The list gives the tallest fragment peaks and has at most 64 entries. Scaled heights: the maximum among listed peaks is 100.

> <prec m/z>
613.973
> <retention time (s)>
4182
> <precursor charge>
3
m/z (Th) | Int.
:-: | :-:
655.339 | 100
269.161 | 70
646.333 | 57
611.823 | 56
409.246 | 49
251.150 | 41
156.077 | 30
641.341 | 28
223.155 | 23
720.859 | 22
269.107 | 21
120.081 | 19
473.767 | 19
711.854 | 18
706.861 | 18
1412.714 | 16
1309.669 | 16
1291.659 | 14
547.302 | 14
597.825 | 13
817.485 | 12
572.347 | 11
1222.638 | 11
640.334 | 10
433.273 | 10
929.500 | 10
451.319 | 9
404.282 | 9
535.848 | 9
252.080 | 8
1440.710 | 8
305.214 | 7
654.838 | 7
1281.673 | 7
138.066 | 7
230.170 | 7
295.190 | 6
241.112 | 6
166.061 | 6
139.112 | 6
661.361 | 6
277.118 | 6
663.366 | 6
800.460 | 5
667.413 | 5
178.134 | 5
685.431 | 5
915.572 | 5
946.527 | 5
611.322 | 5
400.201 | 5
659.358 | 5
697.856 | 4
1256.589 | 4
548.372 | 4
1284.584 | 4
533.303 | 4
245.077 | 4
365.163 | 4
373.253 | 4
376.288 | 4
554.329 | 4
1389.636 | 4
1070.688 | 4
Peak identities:
  120.08 imm F
  241.11 int(MH-CO)
  245.08 int(DE)
  251.15 y2-H2O
  269.11 int(MH)
  269.16 y2
  277.12 int(EF)
  295.19 b2²⁺
  305.21 tag ion
  400.20 y3
  409.25 b4²⁺
  433.27 b1
  473.77 b5²⁺
  547.30 b6²⁺
  572.35 b2-NH3
  611.82 b7²⁺
  646.33 b8-H2O²⁺
  655.34 b8²⁺
  685.43 b3-NH3
  711.85 b9-H2O²⁺
  720.86 b9²⁺
  800.46 b4-NH3
  817.49 b4
  929.50 b5-NH3
  946.53 b5
  1222.64 b7
  1281.67 a8
  1291.66 b8-H2O
  1309.67 b8
  1389.64 y11-H2O
  1412.71 a9
  1440.71 b9
First choice: [+304.2071]-QRIDEFESMMHL (prob. 99%)
PTMs: a TMTpro tag on the N-terminus
Chemical formula: C73[13C]7H127N19[15N]2O24S2
Theoretical neutral mass: 1838.8980 Da
Backbone bonds with an ion: 9 of 11
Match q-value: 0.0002

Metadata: Material from Rattus norvegicus was analysed. Sample conditions: material: whole brain. Cleaved with trypsin. Run on Orbitrap Fusion, fragmented with HCD.